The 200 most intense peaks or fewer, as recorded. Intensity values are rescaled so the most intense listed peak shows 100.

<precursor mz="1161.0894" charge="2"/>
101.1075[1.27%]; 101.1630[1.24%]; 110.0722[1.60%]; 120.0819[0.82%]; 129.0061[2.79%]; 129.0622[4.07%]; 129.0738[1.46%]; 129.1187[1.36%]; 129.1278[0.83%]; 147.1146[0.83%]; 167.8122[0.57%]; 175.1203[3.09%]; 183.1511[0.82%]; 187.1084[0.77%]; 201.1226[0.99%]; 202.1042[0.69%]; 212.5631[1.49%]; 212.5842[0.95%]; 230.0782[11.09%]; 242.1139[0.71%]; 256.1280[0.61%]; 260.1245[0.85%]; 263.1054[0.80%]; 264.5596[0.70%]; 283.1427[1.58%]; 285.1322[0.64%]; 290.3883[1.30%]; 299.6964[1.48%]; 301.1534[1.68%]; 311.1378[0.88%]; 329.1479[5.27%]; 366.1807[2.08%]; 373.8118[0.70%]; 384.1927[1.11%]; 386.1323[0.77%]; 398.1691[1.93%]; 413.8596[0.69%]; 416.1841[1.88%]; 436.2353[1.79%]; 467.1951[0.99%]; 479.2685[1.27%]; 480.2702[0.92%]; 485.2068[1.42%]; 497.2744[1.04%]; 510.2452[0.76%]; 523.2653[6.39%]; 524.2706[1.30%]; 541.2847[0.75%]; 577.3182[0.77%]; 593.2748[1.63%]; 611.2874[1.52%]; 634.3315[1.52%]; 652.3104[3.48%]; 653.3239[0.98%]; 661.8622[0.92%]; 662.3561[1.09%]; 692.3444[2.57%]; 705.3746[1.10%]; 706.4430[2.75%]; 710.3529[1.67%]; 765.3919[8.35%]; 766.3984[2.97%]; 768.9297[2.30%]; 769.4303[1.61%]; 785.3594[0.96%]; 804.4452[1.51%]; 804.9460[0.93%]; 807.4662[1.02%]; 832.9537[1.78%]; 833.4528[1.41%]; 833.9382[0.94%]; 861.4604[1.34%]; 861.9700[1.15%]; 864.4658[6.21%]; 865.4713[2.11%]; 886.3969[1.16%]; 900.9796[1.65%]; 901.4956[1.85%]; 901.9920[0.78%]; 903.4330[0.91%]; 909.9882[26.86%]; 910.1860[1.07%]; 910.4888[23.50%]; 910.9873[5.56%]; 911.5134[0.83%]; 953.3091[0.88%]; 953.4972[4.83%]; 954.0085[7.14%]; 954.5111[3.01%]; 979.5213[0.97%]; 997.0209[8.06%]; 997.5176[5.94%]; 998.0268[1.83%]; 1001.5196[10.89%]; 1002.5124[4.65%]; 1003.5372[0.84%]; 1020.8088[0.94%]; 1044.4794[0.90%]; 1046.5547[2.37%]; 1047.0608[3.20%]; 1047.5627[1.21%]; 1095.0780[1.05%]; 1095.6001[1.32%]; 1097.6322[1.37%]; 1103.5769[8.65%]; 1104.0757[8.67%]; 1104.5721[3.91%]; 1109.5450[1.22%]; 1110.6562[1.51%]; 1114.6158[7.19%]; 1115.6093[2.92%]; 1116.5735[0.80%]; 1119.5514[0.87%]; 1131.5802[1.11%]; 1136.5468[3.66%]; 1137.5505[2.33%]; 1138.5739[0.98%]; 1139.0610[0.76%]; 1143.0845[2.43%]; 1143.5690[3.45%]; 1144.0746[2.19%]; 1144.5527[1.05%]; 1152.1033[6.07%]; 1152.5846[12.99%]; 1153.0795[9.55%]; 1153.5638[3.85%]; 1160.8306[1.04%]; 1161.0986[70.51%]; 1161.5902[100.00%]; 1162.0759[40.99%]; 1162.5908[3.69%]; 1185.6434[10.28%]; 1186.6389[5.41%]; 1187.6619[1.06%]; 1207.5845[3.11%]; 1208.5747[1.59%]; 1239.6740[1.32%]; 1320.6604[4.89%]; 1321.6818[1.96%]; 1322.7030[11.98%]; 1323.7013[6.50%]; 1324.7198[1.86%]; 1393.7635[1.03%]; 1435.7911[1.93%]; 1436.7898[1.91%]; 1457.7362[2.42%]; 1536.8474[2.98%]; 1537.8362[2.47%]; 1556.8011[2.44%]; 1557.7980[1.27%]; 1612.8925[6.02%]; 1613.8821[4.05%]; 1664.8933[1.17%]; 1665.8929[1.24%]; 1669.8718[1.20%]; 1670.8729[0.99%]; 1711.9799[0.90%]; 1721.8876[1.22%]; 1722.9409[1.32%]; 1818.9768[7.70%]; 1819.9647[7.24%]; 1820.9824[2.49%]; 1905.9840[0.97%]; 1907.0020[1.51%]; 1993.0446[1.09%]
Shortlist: {"DNVSSPGGATIHALHVLESGGFR": "99%"}
Modified residues: none; Monoisotopic mass: 2320.1560 Da; Error: +3.5 ppm; Bond coverage: 20 of 22; From protein: Pyrroline-5-carboxylate reductase 1, mitochondrial (PYCR1, P32322); Location: 229-251; Taxon: Homo sapiens; Precursor neutral mass: 2320.164 Da
Ion assignments: 110.0722 H immonium, 120.0819 F immonium, 175.1203 y1, 187.1084 int(VS), 230.0782 b2, 242.1139 int(SPG), 283.1427 int(PGGA), 301.1534 a3, 311.1378 b3-H2O, 329.1479 b3, 384.1927 int(PGGAT), 398.1691 b4-H2O, 416.1841 b4, 436.2353 y4, 479.2685 int(HVLE), 485.2068 b5-H2O, 497.2744 int(PGGATI), 523.2653 y5, 524.2706 y5 isotope, 652.3104 y6, 661.8622 y12(2+), 765.3919 y7, 766.3984 y7 isotope, 768.9297 y14(2+), 769.4303 y14(2+) isotope, 785.3594 b9, 804.4452 y15(2+), 804.9460 y15(2+) isotope, 832.9537 y16(2+), 833.4528 y16(2+) isotope, 861.4604 y17(2+), 864.4658 y8, 865.4713 y8 isotope, 886.3969 b10, 900.9796 y18-H2O(2+), 909.9882 y18(2+), 910.4888 y18(2+) isotope, 910.9873 y18(2+) 2nd isotope, 953.4972 y19(2+), 997.0209 y20(2+), 997.5176 y20(2+) isotope, 998.0268 y20(2+) 2nd isotope, 1001.5196 y9, 1046.5547 y21(2+), 1047.0608 y21(2+) isotope, 1047.5627 y21(2+) 2nd isotope, 1095.0780 y22-NH3(2+), 1103.5769 y22(2+), 1104.0757 y22(2+) isotope, 1104.5721 y22(2+) 2nd isotope, 1114.6158 y10, 1136.5468 b12, 1137.5505 b12 isotope, 1152.1033 prec-H2O(2+), 1152.5846 prec-NH3(2+), 1153.0795 prec-NH3(2+) isotope, 1161.0986 prec(2+), 1161.5902 prec(2+) isotope, 1185.6434 y11, 1186.6389 y11 isotope, 1207.5845 b13, 1320.6604 b14, 1322.7030 y12, 1323.7013 y12 isotope, 1435.7911 y13, 1436.7898 y13 isotope, 1457.7362 b15, 1536.8474 y14, 1556.8011 b16, 1557.7980 b16 isotope, 1664.8933 y16, 1665.8929 y16 isotope, 1669.8718 b17, 1670.8729 b17 isotope, 1721.8876 y17, 1818.9768 y18, 1819.9647 y18 isotope, 1820.9824 y18 2nd isotope, 1905.9840 y19, 1907.0020 y19 isotope, 1993.0446 y20

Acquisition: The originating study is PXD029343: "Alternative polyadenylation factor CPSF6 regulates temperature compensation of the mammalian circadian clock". Sample from Homo sapiens. Recorded for this sample: strain: U-2 OS; material: cells. Enzyme used for proteolysis: trypsin. The peptide ions were fragmented by HCD; the mass spectrometer was Q Exactive HF.